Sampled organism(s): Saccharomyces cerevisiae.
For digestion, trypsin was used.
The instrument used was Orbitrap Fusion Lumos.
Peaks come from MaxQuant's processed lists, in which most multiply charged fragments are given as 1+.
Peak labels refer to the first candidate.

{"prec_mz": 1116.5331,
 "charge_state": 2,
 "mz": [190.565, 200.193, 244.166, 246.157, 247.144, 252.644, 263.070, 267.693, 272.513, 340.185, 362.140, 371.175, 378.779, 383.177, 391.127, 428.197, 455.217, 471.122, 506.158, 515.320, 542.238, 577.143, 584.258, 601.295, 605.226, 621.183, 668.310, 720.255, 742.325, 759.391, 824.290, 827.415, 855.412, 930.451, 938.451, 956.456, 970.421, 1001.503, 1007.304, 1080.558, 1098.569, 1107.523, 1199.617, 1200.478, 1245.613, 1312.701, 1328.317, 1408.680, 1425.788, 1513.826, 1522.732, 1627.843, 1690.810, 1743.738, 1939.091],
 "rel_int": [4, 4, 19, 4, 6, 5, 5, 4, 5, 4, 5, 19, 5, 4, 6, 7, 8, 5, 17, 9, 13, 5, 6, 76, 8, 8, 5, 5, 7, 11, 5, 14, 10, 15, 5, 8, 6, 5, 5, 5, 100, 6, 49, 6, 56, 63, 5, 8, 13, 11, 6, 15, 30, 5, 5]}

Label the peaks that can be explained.
y(2): 244.166
int DM[+15.9949]: 263.070
int PEL: 340.185
b(3): 362.140
int M[+15.9949]NE: 391.127
int PELD: 455.217
int DM[+15.9949]NE: 506.158
y(5): 515.320
int PELDE: 584.258
b(5): 605.226
b(6): 720.255
y(7): 759.391
y(10)-H2O: 1080.558
y(10): 1098.569
precursor-H2O++: 1107.523
y(11): 1199.617
y(12): 1312.701
y(13): 1425.788
y(15): 1627.843

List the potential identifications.
1) VDM[+15.9949]NEDSILTPELDETGLPK, 99%

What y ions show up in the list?
y2, y5, y7, y10, y11, y12, y13 and y15.

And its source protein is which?
Intracellular protein transport protein USO1 (USO1, P25386), residues 674 to 693.

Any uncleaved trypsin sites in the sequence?
Zero missed sites.

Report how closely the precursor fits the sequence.
The error is +0.1 ppm, given a calculated m/z of 1116.5330.